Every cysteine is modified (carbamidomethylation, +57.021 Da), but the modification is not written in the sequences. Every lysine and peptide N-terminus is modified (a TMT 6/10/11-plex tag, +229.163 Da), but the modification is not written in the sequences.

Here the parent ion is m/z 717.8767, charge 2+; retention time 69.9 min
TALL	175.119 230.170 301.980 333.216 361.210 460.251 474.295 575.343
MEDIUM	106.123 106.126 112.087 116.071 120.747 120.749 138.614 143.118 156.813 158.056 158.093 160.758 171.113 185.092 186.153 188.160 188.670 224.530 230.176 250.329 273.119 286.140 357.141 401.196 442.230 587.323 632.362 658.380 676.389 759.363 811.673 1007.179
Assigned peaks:
  175.119 y1 +R
  460.251 y4 +GLD
  759.363 y7 +PSD
  361.210 b1 +M
  474.295 b2 +L
  575.343 b3 +T
  676.389 b4 +T
  158.093 y1-NH3
  273.119 y2-NH3
  658.380 b4-H2O
  333.216 a1
  143.118 int(GL-CO)
  171.113 int(GL)
  185.092 int(PS)
  286.140 int(TPS)
  357.141 int(PSDG)
  112.087 immonium R-NH3
  230.170 intact tag
Leading candidate: MLTTPSDGLDR - firm
PTMs: only the fixed ones | Precursor mass error: +0.1 ppm | Intensity explained: 67% | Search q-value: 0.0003 | From protein: Protein piwi (piwi, Q9VKM1) | Position in protein: 467-477 | Taxon: Drosophila melanogaster

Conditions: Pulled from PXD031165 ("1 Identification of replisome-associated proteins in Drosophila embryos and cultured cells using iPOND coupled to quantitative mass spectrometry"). Source organism: Drosophila melanogaster. Proteins were subjected to digestion with trypsin. Fragmentation method: HCD.